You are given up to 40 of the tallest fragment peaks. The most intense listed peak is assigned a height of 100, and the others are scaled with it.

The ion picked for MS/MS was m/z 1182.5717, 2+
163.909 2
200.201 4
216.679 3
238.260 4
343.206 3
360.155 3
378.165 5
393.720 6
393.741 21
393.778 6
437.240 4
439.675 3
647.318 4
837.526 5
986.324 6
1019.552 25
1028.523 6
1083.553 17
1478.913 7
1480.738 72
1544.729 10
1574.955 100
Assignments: 647.32 -> y5, 1083.55 -> y9, 1544.73 -> y13, 378.17 -> b3, 1019.55 -> y9-CH4SO, 1480.74 -> y13-CH4SO, 360.16 -> b3-H2O
What it could be: {"FETLDITPYSNPPELPEVM(+15.99)R": "60%"}

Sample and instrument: The material is from Schistosoma mansoni. Experimental condition: material: esophageal fragment of adult worm; time: adult, 45 days after mouse infection. enzyme=trypsin. Source instrument: Q Exactive HF.